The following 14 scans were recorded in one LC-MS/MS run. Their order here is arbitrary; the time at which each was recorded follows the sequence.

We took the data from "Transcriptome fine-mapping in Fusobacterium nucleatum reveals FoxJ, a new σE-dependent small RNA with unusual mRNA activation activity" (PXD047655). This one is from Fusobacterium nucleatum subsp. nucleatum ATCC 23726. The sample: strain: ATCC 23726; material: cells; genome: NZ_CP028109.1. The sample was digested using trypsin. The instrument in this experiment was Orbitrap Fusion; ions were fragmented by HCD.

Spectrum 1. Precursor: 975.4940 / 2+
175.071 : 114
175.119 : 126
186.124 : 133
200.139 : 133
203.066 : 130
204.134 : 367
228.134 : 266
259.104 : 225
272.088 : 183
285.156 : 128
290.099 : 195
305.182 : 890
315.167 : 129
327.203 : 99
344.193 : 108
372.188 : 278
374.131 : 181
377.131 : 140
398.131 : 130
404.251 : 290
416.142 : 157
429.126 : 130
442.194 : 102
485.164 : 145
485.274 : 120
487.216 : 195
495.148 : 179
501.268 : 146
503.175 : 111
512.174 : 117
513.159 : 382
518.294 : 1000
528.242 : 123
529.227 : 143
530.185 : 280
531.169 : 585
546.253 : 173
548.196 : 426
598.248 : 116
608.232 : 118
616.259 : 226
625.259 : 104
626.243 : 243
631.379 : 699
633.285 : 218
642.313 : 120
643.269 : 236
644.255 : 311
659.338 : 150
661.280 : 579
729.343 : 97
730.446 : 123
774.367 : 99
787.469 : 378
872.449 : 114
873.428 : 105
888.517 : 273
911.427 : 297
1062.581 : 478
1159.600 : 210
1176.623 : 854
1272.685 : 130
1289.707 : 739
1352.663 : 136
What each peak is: y_5 (518.294), y_3 (305.182), y_12 (1176.623), y_13 (1289.707), y_6 (631.379), b_6-NH3 (531.169), b_7 (661.280), y_11 (1062.581), b_6 (548.196), y_8 (787.469), y_2 (204.134), b_7-NH3 (644.255), y_4 (404.251), b_6-H2O (530.185), internal SGNI (372.188), y_9 (888.517), internal NI (228.134), b_7-H2O (643.269), internal SGN (259.104), a_7 (633.285), y_12-NH3 (1159.600), b_3 (290.099), b_3-H2O (272.088), internal DSGN (374.131), b_5-H2O (416.142), y_5-NH3 (501.268), b_4 (377.131), y_2-H2O (186.124), internal NI-CO (200.139), internal SD (203.066), y_13-NH3 (1272.685), internal INS (315.167), internal GNI (285.156), y_7 (730.446), b_2 (175.071), b_8 (774.367), internal VIN (327.203)
Best hit: SSDSGNIINSSTGVINVTGK (confidence 99%)
Recorded at 76.9 min

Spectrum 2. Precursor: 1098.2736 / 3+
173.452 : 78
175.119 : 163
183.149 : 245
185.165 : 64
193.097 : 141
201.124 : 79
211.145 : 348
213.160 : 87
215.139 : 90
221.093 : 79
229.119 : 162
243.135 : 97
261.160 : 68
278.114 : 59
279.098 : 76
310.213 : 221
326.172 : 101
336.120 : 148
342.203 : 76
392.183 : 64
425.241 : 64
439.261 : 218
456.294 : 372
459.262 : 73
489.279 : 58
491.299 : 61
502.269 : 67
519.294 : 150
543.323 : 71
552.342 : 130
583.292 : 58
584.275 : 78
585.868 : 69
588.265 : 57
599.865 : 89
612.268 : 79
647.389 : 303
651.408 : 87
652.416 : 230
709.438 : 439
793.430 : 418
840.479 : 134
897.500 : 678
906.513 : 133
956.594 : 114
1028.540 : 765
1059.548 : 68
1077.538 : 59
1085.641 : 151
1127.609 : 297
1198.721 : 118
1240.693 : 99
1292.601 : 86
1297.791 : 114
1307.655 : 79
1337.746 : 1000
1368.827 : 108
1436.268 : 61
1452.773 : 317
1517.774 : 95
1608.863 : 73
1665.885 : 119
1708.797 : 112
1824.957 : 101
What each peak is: y_13 (1337.746), y_10 (1028.540), y_9 (897.500), y_7 (709.438), y_4 (456.294), internal PL (211.145), y_14 (1452.773), b_5 (647.389), y_11 (1127.609), internal PL-CO (183.149), y_6 (652.416), internal PLV (310.213), y_1 (175.119), internal VE (229.119), b_9 (1085.641), b_4 (519.294), y_8 (840.479), internal PLVEI (552.342), y_17 (1665.885), b_10 (1198.721), b_11 (1297.791), b_8 (956.594), b_12 (1368.827), internal DPL (326.172), y_12 (1240.693), internal EI (243.135), internal EI-CO (215.139), b_10 2+ (599.865), internal LV (213.160), internal PLVEIV (651.408), internal VE-CO (201.124), internal LVE (342.203), y_16 (1608.863), b_9 2+ (543.323), b_4-NH3 (502.269), internal VDPL (425.241), internal LV-CO (185.165), a_4 (491.299), internal YN (278.114)
Best hit: KYNLKPLVEIVATGTGGVDPLVMGMGPVPAIR (confidence 99%)
Recorded at 125.1 min

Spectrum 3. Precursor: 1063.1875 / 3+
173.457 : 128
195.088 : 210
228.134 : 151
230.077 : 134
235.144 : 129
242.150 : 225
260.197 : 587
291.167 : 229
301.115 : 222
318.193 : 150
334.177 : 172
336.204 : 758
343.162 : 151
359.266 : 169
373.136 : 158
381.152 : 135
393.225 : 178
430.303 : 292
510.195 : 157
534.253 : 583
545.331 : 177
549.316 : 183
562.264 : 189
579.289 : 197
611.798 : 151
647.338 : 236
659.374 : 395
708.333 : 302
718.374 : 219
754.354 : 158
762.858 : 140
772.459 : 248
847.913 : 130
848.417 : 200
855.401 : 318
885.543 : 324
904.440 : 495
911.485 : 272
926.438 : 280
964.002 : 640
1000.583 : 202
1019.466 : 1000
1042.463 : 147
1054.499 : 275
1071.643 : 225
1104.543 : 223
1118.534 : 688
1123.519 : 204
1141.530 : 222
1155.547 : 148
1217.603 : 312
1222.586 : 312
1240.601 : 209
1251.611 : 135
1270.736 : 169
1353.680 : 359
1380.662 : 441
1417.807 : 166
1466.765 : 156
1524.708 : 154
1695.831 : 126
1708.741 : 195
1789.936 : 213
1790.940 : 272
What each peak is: y_10 (1019.466), y_11 (1118.534), y_5 (534.253), y_9 (904.440), b_12 (1380.662), y_12 (1217.603), y_6 (647.338), y_3 (291.167), b_2 (242.150), b_10 (1104.543), y_7 (718.374), b_16 2+ iso1 (848.417), b_5 (549.316), internal GIY (334.177), internal DGEA (373.136), b_14 (1524.708), internal GIG (228.134), b_14 2+ (762.858), b_11 (1251.611), b_16 2+ (847.913)
Best hit: IQLGHPTQNDFESGIGIYVVDGEAINESGK (confidence 99%)
Probably co-isolated: VVHGGEEFAQSVLINDAVLK/2 at m/z 1063.07, with y_2 (260.197), b_3 (336.204), y_3 (359.266), b_4 (393.225), y_4 (430.303), y_5 (545.331), b_6 (579.289), y_6 (659.374), b_7 (708.333), y_7 (772.459), b_8 (855.401), y_8 (885.543), b_9 (926.438), b_10 (1054.499), y_10 (1071.643), b_11 (1141.530), b_12 (1240.601), y_12 (1270.736), b_13 (1353.680), y_13 (1417.807), b_14 (1466.765), b_16 (1695.831), y_17 (1789.936)
Recorded at 97.9 min

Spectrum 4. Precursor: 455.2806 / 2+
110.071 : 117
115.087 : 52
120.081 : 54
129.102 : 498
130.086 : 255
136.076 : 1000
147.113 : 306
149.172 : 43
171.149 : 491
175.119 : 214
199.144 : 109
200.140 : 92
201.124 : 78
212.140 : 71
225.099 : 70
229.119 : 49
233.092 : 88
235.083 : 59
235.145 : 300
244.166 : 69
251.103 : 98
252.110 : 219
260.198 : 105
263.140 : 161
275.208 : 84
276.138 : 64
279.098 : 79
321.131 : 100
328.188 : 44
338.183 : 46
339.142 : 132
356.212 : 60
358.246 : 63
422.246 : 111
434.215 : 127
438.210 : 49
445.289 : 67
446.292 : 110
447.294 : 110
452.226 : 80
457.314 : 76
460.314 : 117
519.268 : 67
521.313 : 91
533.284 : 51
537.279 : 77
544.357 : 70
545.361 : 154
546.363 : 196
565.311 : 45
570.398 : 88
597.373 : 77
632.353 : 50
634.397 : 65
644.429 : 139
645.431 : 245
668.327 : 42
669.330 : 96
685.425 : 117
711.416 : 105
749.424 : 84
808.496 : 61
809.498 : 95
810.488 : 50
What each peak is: y_1-H2O (129.102), a_2 (171.149), y_1 (147.113), y_1-NH3 (130.086), internal NHS (339.142), y_4 (460.314), immonium H (110.071), b_2 (199.144), y_6 (711.416), y_2 (260.198), internal NHS-H2O (321.131), internal NHSI (452.226), y_5 (597.373), b_5 (537.279), b_5-H2O (519.268), y_6 2+ (356.212), b_6-H2O (632.353), y_7 (810.488), internal VNHS (438.210), internal HSI (338.183)
Best hit: VVNHSILK (confidence 99%)
Recorded at 37.2 min

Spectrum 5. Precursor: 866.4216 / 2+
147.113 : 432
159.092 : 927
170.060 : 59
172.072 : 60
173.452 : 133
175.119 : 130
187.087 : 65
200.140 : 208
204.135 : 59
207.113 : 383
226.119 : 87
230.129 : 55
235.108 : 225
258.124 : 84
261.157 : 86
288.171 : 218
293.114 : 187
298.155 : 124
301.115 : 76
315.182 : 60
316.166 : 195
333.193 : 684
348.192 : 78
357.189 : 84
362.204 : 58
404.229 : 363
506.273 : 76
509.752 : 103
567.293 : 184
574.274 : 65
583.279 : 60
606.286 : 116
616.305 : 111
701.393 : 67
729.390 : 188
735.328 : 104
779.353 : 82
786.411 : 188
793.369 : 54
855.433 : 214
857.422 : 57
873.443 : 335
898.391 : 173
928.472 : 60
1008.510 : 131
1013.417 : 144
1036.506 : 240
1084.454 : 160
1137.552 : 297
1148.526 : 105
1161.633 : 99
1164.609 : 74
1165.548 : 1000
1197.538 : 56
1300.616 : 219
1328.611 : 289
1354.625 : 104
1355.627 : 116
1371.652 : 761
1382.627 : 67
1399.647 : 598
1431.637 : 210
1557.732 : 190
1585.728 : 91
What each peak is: b_11 (1165.548), immonium W (159.092), a_13 (1371.652), y_2 (333.193), b_13 (1399.647), y_1 (147.113), internal YA-CO (207.113), y_3 (404.229), b_9 (873.443), a_11 (1137.552), b_12 (1328.611), b_10 (1036.506), internal YA (235.108), a_12 (1300.616), b_9-H2O (855.433), y_2-NH3 (316.166), y_14-H2O (1557.732), b_7 (729.390), b_8 (786.411), internal YE (293.114), y_4 (567.293), a_10 (1008.510), b_6 (616.305), b_11-NH3 (1148.526), b_10-H2O 2+ (509.752), b_14 (1585.728), b_3 (357.189), internal AW (258.124), a_7 (701.393), b_13-NH3 (1382.627), b_11-H2O 2+ (574.274), y_2-H2O (315.182), b_11 2+ (583.279), parent-H2O 2+ (857.422), internal AW-CO (230.129), b_14 2+ (793.369)
Best hit: RAETGTLGSYEYAWK (confidence 99%)
Recorded at 73.9 min

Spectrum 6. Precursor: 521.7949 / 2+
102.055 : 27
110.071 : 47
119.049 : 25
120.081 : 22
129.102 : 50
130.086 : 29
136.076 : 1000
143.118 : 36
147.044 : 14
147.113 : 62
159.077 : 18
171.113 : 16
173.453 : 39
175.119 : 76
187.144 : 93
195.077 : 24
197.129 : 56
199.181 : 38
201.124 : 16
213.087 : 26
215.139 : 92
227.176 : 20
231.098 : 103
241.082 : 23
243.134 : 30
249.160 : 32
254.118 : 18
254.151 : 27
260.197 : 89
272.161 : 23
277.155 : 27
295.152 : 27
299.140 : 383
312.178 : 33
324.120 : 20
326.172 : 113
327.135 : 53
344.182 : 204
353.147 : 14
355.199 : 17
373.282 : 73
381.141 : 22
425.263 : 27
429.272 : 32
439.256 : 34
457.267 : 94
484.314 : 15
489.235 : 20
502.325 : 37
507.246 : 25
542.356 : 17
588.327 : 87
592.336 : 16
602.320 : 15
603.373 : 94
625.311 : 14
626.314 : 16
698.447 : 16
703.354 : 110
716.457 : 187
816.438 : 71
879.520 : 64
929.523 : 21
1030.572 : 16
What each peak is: immonium Y (136.076), a_2 (299.140), internal LTE (344.182), y_6 (716.457), internal LTE-H2O (326.172), internal TE (231.098), internal LTEL (457.267), y_5 (603.373), internal LT-CO (187.144), internal LT (215.139), y_2 (260.197), y_3 (373.282), y_7 (879.520), y_1 (147.113), internal LT-H2O (197.129), b_2 (327.135), y_1-H2O (129.102), internal LL-CO (199.181), y_4 (502.325), internal YL-CO (249.160), internal EL (243.134), y_1-NH3 (130.086), immonium E (102.055), internal YL (277.155), internal TE-H2O (213.087), internal YLTE (507.246), internal LL (227.176), y_6-H2O (698.447), y_4-H2O (484.314)
Best hit: YYLTELLK (confidence 99%)
Probably co-isolated: EETGLTLIDYIHR/3 at m/z 520.61, with y_1 (175.119), y_2 (312.178), y_3 (425.263), y_4 (588.327), y_5 (703.354), y_6 (816.438), y_7 (929.523), y_8 (1030.572)
Recorded at 98.3 min

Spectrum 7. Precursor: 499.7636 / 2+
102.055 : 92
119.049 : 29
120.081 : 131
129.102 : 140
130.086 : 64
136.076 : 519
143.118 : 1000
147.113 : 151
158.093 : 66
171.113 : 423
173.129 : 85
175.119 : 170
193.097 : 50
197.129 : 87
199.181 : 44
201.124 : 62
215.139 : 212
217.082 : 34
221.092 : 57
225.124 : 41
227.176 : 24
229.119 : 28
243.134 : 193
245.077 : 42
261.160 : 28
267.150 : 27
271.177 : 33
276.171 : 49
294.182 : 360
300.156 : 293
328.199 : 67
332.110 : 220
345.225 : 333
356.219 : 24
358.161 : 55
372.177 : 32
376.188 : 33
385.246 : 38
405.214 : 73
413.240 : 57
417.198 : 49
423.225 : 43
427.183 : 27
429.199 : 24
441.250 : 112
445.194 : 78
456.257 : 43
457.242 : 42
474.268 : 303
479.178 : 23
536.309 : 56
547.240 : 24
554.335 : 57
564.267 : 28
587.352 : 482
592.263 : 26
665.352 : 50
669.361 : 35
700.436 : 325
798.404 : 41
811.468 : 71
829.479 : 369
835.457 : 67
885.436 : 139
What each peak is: y_2 (294.182), y_1 (147.113), y_1-H2O (129.102), y_7 (885.436), immonium F (120.081), y_3 (441.250), immonium E (102.055), a_2 (173.129), b_4 (445.194), y_1-NH3 (130.086), b_2 (201.124), y_4 (554.335), y_2-H2O (276.171), a_4 (417.198), y_6 (798.404), y_5 (669.361), b_4-H2O (427.183)
Best hit: ISEDLFFK (confidence 99%)
Recorded at 87.8 min

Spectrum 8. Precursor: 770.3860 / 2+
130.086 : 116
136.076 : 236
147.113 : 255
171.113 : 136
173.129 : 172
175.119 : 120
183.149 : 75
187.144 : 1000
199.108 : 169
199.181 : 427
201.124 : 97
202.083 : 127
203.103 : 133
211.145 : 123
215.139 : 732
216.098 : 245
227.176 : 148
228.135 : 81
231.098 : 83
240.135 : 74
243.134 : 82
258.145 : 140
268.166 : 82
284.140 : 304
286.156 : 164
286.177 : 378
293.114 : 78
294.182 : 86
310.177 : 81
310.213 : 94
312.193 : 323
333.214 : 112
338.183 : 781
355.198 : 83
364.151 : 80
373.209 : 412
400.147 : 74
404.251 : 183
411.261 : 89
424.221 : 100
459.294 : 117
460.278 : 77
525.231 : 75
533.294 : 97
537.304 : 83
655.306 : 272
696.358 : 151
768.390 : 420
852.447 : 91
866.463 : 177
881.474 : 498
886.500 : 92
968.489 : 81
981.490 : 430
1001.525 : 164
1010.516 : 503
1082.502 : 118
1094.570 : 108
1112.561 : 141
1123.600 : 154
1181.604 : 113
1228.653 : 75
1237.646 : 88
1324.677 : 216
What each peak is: y_2 (338.183), y_8 (1010.516), y_7 (881.474), y_6 (768.390), y_5 (655.306), b_2 (216.098), immonium Y (136.076), y_11 (1324.677), y_9 (1123.600), y_1 (175.119), y_10 (1237.646), b_4-NH3 (400.147)
Best hit: TNSNLEIITTDYR (confidence 99%)
Probably co-isolated: TLAASIDGIYEASVK/2 at m/z 769.41, with y_1 (147.113), b_2 (215.139), b_3 (286.177), y_3 (333.214), y_4 (404.251), y_5 (533.294), y_6 (696.358), y_8 (866.463), y_9 (981.490), y_10 (1094.570), y_11 (1181.604)
Recorded at 78.1 min

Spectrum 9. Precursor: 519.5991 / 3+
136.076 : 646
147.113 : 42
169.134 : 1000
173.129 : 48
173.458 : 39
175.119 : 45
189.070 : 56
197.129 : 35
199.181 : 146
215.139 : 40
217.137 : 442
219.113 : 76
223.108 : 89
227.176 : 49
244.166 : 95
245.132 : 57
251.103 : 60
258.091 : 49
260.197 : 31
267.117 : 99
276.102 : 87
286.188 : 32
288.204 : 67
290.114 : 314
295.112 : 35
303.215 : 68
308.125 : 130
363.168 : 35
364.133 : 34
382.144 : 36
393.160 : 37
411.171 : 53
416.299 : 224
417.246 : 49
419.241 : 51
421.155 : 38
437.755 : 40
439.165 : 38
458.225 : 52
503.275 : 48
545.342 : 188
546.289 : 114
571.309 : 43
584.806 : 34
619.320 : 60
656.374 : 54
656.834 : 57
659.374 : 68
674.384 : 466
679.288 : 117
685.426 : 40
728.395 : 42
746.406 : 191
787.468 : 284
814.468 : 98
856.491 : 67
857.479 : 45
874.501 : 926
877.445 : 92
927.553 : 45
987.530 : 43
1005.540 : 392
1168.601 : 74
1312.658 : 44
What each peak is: y_7 (874.501), immonium Y (136.076), y_5 (674.384), a_2 (217.137), y_8 (1005.540), internal GSY-H2O (290.114), y_6 (787.468), y_3 (416.299), y_4 (545.342), internal GSY (308.125), internal YM-CO (267.117), internal SY-CO (223.108), internal MGS (276.102), y_9 (1168.601), y_2 (303.215), y_7-H2O (856.491), y_10-H2O 2+ (619.320), internal SY (251.103), b_2 (245.132), y_11 2+ (656.834), internal MG (189.070), y_5-H2O (656.374), internal MGS-H2O (258.091), y_8 2+ (503.275), y_7-NH3 (857.479), y_11 (1312.658), y_8-H2O (987.530), y_1 (147.113), y_7 2+ (437.755), internal MGSY (439.165), internal SYM (382.144), internal YM (295.112), y_9 2+ (584.806), internal SYM-H2O (364.133), y_2-NH3 (286.188)
Best hit: LMGSYMSIEEIRK (confidence 98%)
Recorded at 78.3 min

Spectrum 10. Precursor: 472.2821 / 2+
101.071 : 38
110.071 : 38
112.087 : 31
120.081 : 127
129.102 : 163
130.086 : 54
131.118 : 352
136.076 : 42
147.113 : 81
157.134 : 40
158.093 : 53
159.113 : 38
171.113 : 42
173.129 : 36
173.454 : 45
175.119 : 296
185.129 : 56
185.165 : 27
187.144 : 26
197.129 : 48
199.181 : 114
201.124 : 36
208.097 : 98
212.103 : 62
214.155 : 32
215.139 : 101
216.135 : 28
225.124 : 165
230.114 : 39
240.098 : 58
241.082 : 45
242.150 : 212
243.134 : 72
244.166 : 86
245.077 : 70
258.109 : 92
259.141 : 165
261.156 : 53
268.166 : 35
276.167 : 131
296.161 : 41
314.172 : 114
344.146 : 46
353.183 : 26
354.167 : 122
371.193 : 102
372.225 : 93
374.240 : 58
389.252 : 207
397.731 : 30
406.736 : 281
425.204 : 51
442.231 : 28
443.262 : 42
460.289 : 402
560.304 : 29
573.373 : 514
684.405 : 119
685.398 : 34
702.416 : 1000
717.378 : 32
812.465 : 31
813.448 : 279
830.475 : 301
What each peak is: y_6 (702.416), y_5 (573.373), y_4 (460.289), y_7 (830.475), y_1 (175.119), y_7-H2O 2+ (406.736), y_7-NH3 (813.448), b_2 (242.150), y_3 (389.252), y_2-NH3 (259.141), b_2-NH3 (225.124), y_2 (276.167), b_3-NH3 (354.167), y_6-H2O (684.405), internal ELA (314.172), b_3 (371.193), internal LT (215.139), y_3-NH3 (372.225), internal QE (258.109), internal EL (243.134), internal QE-H2O (240.098), internal LA (185.129), y_1-NH3 (158.093), internal LT-H2O (197.129), y_4-NH3 (443.262), internal ELA-H2O (296.161), internal LA-CO (157.134), internal QE-CO (230.114), immonium Q (101.071), a_2 (214.155), immonium R-NH3 (112.087), y_7-H2O (812.465), internal QELA (442.231), b_3-H2O (353.183), internal LT-CO (187.144)
Best hit: IQELALTR (confidence 99%)
Recorded at 62.2 min

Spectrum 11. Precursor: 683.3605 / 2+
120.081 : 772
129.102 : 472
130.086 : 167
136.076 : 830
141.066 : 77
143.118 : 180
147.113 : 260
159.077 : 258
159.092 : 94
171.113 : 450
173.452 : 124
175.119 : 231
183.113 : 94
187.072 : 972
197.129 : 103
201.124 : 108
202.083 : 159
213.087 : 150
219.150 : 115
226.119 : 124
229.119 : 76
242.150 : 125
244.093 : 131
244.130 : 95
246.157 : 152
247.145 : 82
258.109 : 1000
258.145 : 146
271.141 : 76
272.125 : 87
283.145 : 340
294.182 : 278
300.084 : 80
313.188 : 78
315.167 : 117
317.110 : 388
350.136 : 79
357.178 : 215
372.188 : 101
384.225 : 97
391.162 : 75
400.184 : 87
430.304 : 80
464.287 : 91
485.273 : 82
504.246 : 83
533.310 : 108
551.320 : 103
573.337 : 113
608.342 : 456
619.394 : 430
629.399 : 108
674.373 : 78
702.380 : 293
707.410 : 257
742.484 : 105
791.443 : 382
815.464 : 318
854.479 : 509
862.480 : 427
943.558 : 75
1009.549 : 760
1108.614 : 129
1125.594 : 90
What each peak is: b_3 (258.109), b_2 (187.072), immonium F (120.081), y_9 (1009.549), y_5 (619.394), y_8 (862.480), y_7 (791.443), a_2 (159.077), y_1 (175.119), b_4 (357.178), y_2 (246.157), internal AGD (244.093), y_10 (1108.614), b_5 (504.246), internal FAGD (391.162)
Best hit: DAAVFAGDFLIAR (confidence 99%)
Probably co-isolated: LGADGVFVGSGIFK/2 at m/z 683.87, with y_1 (147.113), b_2 (171.113), b_3 (242.150), y_2 (294.182), y_4 (464.287), y_5 (551.320), y_6 (608.342), y_7 (707.410), y_8 (854.479), y_11 (1125.594)
Recorded at 110.5 min

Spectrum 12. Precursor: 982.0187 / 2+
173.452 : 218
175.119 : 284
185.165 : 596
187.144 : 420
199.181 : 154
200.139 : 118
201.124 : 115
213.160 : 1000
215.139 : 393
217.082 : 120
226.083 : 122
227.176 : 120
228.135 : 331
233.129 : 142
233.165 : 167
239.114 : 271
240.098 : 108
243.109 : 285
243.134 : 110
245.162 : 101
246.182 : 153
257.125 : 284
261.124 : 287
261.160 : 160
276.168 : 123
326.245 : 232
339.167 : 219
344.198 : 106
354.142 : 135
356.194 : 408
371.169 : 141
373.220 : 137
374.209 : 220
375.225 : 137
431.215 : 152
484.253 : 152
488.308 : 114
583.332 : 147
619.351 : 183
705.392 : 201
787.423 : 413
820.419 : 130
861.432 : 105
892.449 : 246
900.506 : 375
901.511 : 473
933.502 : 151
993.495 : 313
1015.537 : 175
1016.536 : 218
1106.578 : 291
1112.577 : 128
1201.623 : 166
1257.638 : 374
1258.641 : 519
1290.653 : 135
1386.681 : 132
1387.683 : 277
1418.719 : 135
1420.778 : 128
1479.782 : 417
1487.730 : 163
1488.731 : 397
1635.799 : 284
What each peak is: y_13 (1479.782), b_3 (356.194), b_2 (228.135), y_9 (993.495), y_10 (1106.578), y_8 (892.449), internal PYI (374.209), b_3-NH3 (339.167), y_5 (619.351), y_2 (246.182), b_4 (484.253), internal NQQ (371.169), y_3 (375.225), a_2 (200.139), y_4 (488.308)
Best hit: INQQPYILTGTDMIEVK (confidence 99%)
Probably co-isolated: VIIFTEGGQDIGFGHLTR/2 at m/z 980.51, with y_1 (175.119), b_2 (213.160), y_2 (276.168), b_3 (326.245), y_5 (583.332), y_7 (787.423), y_8 (900.506), y_9 (1015.537), y_12 (1257.638), y_13 (1386.681), y_14 (1487.730)
Recorded at 96.8 min

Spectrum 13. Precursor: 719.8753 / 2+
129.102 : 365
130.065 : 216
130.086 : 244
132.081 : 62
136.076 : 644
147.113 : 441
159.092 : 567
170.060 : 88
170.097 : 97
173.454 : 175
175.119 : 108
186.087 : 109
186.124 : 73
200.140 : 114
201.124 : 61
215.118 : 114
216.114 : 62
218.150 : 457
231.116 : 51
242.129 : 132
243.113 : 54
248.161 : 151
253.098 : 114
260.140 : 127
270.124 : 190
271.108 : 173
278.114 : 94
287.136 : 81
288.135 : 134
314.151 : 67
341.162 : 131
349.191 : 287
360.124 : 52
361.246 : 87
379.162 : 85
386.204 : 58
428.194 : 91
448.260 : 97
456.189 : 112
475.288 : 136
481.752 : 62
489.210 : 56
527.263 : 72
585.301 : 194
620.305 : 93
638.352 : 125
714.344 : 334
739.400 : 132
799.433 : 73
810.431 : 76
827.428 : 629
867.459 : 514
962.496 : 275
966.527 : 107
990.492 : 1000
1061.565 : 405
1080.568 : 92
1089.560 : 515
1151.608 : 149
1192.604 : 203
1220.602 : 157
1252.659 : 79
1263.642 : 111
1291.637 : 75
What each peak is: immonium Y (136.076), immonium W (159.092), y_8 (867.459), y_1 (147.113), y_1-H2O (129.102), y_1-NH3 (130.086), b_2-H2O (270.124), y_2 (248.161), y_11 (1151.608), y_4 (475.288), b_2 (288.135), y_6 (739.400), b_3-H2O (341.162), a_2 (260.140), y_5 (638.352), b_4-NH3 (456.189), y_9 (966.527), y_10 (1080.568), y_3 (361.246), internal TYN (379.162), internal TAN (287.136), y_12 (1252.659), y_7 (810.431), internal TANV (386.204)
Best hit: WTANVGATYNITK (confidence 90%)
Probably co-isolated: ALREDELYVMAK/2 at m/z 719.37, with y_2 (218.150), y_3 (349.191), y_4 (448.260), b_5 (585.301), b_6 (714.344), b_7 (827.428), b_8 (990.492), b_9 (1089.560), b_10 (1220.602), b_11 (1291.637)
Recorded at 72.9 min

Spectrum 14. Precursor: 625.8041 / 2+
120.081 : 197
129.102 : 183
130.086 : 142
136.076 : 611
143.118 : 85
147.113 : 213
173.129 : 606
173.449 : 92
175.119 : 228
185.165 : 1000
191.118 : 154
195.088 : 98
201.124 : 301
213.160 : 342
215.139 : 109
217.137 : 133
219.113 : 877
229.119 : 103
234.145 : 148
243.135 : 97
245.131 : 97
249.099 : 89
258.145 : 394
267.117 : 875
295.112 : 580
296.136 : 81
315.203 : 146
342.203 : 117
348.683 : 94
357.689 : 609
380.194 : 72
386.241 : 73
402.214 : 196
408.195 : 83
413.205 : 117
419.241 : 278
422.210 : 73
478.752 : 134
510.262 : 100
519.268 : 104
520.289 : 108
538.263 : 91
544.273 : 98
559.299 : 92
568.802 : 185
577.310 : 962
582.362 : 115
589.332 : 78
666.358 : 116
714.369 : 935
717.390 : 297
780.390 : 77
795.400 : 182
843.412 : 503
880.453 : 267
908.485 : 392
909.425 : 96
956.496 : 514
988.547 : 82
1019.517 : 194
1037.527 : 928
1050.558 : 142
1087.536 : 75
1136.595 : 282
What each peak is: y_5 (577.310), y_6 (714.369), a_2 (267.117), immonium Y (136.076), y_6 2+ (357.689), b_2 (295.112), y_8 (956.496), y_7 (843.412), y_3 (419.241), y_1 (175.119), immonium F (120.081), y_3-NH3 (402.214), y_8 2+ (478.752), internal ML-CO (217.137), y_7-H2O 2+ (413.205), internal LE-CO (215.139), y_4 (520.289), internal HG (195.088), y_9 2+ (544.273), internal LE (243.135), internal ML (245.131), y_6-H2O 2+ (348.683), y_5-H2O (559.299), b_3 (408.195), internal HGT (296.136), y_9 (1087.536), y_7 2+ (422.210), internal LEH (380.194)
Best hit: YMLEHGTPFR (confidence 99%)
Probably co-isolated: IVEIEREFSK/2 at m/z 625.34, with y_1 (147.113), b_2 (213.160), y_2 (234.145), b_3 (342.203), y_5 (666.358), y_6 (795.400), y_7 (908.485), y_8 (1037.527), y_9 (1136.595)
Recorded at 63.6 min